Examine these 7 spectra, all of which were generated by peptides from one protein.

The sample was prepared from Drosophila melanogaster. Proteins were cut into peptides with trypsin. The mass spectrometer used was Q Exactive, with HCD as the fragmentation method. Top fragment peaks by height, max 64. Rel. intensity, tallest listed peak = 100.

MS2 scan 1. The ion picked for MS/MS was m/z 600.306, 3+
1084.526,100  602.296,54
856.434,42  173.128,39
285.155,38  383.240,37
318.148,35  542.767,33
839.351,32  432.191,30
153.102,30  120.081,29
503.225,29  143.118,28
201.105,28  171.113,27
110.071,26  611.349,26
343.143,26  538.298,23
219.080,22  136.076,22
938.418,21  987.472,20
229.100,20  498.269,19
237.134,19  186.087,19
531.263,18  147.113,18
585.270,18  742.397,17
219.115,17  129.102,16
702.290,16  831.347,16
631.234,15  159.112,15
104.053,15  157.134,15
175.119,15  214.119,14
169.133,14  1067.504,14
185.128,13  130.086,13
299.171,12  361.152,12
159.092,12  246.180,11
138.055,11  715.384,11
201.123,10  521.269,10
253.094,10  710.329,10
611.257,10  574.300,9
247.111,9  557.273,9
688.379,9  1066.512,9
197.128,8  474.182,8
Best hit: VAM(ox)VNAIPMNMLDHVK
P(correct): 99%
Ion assignments:
104.053	imm. M
110.071	imm. H
129.102	y1-H2O
130.086	y1-NH3
143.118	a2
147.113	y1
153.102	b2-H2O
157.134	int. AI-CO
171.113	b2
185.128	int. AI
186.087	int. NA
201.105	int. PM-CO
214.119	int. VN
219.080	int. AM(ox)
219.115	int. M(ox)V-CO
229.100	int. PM
237.134	int. HV
246.180	y2
247.111	int. M(ox)V
253.094	int. DH
285.155	int. VNA
299.171	int. NAI
318.148	b3
343.143	int. PMN
361.152	int. M(ox)VN
383.240	y3
432.191	int. AM(ox)VN
474.182	int. PMNM
498.269	y4
531.263	b5
538.298	b6-CH4SO
542.767	y9²⁺
574.300	a6
585.270	b6-NH3
602.296	b6
611.349	y5
702.290	int. PMNMLD
715.384	b7
742.397	y6
856.434	y7
987.472	y8
1066.512	y9-H2O
1067.504	y9-NH3
1084.526	y9

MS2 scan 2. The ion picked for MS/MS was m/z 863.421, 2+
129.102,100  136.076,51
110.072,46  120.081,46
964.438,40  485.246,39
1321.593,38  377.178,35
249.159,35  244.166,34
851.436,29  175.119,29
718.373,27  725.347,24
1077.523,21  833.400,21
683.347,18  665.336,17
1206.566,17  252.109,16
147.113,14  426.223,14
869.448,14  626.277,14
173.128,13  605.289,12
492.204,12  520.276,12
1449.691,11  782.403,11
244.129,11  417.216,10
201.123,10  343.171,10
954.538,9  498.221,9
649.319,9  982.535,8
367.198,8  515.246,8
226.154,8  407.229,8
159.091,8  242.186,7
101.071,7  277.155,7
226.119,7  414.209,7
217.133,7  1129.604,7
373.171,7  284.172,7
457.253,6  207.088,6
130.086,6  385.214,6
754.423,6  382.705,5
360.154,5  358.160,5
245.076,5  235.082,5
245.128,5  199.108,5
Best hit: YLKDEIMDIIDSDR
P(correct): 99%
Ion assignments:
136.076	imm. Y
175.119	y1
249.159	a2
277.155	b2
358.160	int. DEI
360.154	y3-NH3
373.171	int. KDE
377.178	y3
492.204	y4
520.276	b4
605.289	y5
649.319	b5
718.373	y6
725.347	y12²⁺
833.400	y7
964.438	y8
1077.523	y9
1206.566	y10
1321.593	y11
1449.691	y12

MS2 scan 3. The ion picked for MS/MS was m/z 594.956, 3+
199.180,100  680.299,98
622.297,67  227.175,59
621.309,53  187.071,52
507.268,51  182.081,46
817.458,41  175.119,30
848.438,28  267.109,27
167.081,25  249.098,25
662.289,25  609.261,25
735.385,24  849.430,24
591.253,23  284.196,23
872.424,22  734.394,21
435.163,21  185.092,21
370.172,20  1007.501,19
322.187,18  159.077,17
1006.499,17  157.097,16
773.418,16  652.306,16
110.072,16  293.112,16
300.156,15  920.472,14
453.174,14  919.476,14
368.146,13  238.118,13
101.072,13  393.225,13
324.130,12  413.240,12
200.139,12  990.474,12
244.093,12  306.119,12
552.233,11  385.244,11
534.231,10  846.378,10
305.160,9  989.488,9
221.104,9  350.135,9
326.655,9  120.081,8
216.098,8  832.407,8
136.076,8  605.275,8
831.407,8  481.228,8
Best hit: EHGEVGAPSANLNNAFR
P(correct): 99%
Ion assignments:
110.072	imm. H
120.081	imm. F
157.097	int. VG
159.077	int. SA
167.081	int. PS-H2O
175.119	y1
185.092	int. PS
187.071	int. GE
249.098	b2-H2O
267.109	b2
305.160	y2-NH3
306.119	b3-H2O
322.187	y2
324.130	b3
370.172	int. PSAN
393.225	y3
435.163	b4-H2O
453.174	b4
507.268	y4
534.231	b5-H2O
591.253	b6-H2O
609.261	b6
621.309	y5
652.306	a7
662.289	b7-H2O
680.299	b7
734.394	y6
831.407	y7-NH3
832.407	y7-NH3+i
846.378	b9-H2O
848.438	y7
919.476	y8
920.472	y8+i
989.488	y9-NH3
1006.499	y9
1007.501	y9+i

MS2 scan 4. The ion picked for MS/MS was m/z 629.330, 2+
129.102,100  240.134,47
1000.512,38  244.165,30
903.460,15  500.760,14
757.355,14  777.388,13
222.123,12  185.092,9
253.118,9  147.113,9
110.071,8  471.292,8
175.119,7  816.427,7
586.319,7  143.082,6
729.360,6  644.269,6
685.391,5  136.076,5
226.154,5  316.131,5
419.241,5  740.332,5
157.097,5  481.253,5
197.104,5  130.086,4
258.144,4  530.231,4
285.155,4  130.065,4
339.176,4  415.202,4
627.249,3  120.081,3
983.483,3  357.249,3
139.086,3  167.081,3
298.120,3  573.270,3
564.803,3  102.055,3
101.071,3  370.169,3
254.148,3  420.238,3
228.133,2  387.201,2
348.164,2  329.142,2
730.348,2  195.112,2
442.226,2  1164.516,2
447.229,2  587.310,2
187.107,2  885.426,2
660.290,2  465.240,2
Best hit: EKPSMVDNLPK
P(correct): 99%
Ion assignments:
102.055	a1
129.102	y1-H2O
130.086	y1-NH3
147.113	y1
157.097	int. PS-CO
167.081	int. PS-H2O
185.092	int. PS
226.154	y2-H2O
228.133	int. NL
240.134	b2-H2O
244.165	y2
258.144	b2
298.120	int. PSM-H2O
316.131	int. PSM
357.249	y3
415.202	int. PSMV
442.226	b4
471.292	y4
500.760	y9²⁺
530.231	int. PSMVD
564.803	y10²⁺
573.270	b5
586.319	y5
644.269	int. PSMVDN
685.391	y6
816.427	y7
903.460	y8
983.483	y9-NH3
1000.512	y9

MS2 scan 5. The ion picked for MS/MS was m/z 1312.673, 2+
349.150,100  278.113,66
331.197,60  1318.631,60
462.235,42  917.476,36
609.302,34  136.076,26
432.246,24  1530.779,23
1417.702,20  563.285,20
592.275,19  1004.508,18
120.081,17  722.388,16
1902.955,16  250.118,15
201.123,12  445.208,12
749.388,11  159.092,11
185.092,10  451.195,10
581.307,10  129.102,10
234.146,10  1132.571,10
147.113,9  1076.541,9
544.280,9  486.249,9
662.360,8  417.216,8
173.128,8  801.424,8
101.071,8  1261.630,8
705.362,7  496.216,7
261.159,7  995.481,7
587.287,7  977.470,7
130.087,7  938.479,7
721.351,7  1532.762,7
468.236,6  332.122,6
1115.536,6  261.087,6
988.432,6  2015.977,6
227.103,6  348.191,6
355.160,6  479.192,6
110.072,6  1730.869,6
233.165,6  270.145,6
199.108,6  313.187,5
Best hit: NYALFIGDTVLVGEQSPASVMTPSK
P(correct): 99%
Ion assignments:
101.071	imm. Q
120.081	imm. F
129.102	y1-H2O
130.087	y1-NH3
136.076	imm. Y
147.113	y1
173.128	int. TV-CO
185.092	int. SP
199.108	int. TP
201.123	int. TV
233.165	int. LF-CO
234.146	y2
250.118	a2
261.087	b2-NH3
261.159	int. LF
278.113	b2
313.187	y3-H2O
331.197	y3
332.122	b3-NH3
348.191	int. YAL
349.150	b3
432.246	y4
445.208	b4-NH3
462.235	b4
563.285	y5
581.307	a5
587.287	int. PASVMT
592.275	b5-NH3
609.302	b5
662.360	y6
705.362	b6-NH3
722.388	b6
749.388	y7
917.476	y9
977.470	b9-H2O
995.481	b9
1004.508	y10
1076.541	b10-H2O
1115.536	y11-NH3
1132.571	y11
1318.631	y13
1417.702	y14
1530.779	y15
1902.955	y19

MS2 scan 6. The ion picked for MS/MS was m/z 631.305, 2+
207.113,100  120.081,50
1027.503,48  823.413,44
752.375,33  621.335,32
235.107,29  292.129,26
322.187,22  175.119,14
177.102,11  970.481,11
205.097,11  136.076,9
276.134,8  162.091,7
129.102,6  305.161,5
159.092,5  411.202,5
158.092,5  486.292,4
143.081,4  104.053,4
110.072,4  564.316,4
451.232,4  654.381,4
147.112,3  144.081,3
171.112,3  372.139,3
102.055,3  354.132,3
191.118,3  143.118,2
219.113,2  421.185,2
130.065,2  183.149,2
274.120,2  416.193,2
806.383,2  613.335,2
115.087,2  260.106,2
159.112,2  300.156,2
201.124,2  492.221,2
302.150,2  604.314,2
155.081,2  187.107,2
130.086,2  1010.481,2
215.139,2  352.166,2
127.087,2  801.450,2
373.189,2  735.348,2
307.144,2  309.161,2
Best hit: SFGFAMGLEFR
P(correct): 99%
Ion assignments:
102.055	imm. E
104.053	imm. M
120.081	imm. F
143.118	int. GL-CO
158.092	y1-NH3
171.112	int. GL
175.119	y1
177.102	int. FG-CO
191.118	int. FA-CO
205.097	int. FG
207.113	a2
219.113	int. FA
235.107	b2
260.106	int. AMG
274.120	b3-H2O
276.134	int. GFA
292.129	b3
300.156	int. GLE
305.161	y2-NH3
322.187	y2
352.166	int. FGF
373.189	int. AMGL
421.185	b4-H2O
451.232	y3
492.221	b5-H2O
564.316	y4
604.314	y5-NH3
621.335	y5
735.348	y6-NH3
752.375	y6
806.383	y7-NH3
823.413	y7
970.481	y8
1010.481	y9-NH3
1027.503	y9

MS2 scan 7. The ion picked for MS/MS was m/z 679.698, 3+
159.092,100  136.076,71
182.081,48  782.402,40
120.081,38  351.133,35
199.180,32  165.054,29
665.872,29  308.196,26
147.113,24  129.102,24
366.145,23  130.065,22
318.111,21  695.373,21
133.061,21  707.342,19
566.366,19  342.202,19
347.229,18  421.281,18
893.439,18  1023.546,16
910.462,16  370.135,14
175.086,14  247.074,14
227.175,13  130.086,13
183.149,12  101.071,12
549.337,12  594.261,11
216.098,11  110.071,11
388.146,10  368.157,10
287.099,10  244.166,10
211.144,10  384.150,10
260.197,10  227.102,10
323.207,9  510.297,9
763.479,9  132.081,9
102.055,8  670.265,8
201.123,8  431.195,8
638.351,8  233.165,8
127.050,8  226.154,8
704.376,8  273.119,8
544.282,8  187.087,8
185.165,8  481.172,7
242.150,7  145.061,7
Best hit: LLDMAYPPIIQSGGAYSLK
P(correct): 99%
Ion assignments:
101.071	imm. Q
129.102	y1-H2O
130.086	y1-NH3
136.076	imm. Y
147.113	y1
199.180	a2
227.175	b2
260.197	y2
273.119	int. QSG
308.196	int. PPI
318.111	int. DMA
342.202	b3
347.229	y3
421.281	int. PPII
431.195	int. LDMA
481.172	int. DMAY
510.297	y4
544.282	b5
549.337	int. PPIIQ
638.351	y6
665.872	y13²⁺
695.373	y7
707.342	b6
782.402	y8
893.439	y9-NH3
910.462	y9
1023.546	y10

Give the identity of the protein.
FACT complex subunit spt16 (dre4, Q8IRG6).

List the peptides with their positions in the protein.
YLKDEIMDIIDSDR (198-211), LLDMAYPPIIQSGGAYSLK (239-257), EKPSMVDNLPK (337-347), SFGFAMGLEFR (348-358), NYALFIGDTVLVGEQSPASVMTPSK (399-423), EHGEVGAPSANLNNAFR (613-629), VAMVNAIPMNMLDHVK (874-889).

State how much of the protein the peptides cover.
In residues: 113 of 1083, or 10%.